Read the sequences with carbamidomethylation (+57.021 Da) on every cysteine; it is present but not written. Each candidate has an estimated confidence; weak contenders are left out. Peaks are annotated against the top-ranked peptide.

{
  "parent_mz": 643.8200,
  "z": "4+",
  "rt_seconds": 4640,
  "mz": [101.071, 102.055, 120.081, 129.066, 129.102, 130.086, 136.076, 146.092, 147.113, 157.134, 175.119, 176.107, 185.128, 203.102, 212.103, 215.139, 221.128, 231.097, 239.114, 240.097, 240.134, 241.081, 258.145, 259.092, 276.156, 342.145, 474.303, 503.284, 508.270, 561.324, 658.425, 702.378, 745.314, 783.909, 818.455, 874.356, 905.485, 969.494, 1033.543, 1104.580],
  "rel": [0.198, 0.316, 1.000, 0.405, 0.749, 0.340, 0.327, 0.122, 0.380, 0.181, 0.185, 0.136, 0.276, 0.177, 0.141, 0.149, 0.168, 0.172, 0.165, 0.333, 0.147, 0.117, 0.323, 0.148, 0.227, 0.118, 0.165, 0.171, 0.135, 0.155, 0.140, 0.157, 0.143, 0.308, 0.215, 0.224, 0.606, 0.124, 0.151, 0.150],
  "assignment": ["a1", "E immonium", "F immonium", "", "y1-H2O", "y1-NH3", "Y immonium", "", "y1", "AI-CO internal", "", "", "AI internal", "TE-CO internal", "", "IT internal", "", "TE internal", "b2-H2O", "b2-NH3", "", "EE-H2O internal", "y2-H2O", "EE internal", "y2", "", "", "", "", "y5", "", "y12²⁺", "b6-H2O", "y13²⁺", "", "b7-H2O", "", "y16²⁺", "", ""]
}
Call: QQFTEEEIYKDRDSQITAIEK as its M+1 isotope [very likely]
Elemental formula: C111H175N29O41
Theoretical neutral mass: 2570.2500 Da
Bond coverage: 6 of 20

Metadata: In terms of species, the sample is from Homo sapiens. Proteins were proteolysed with trypsin. Fragmentation | HCD.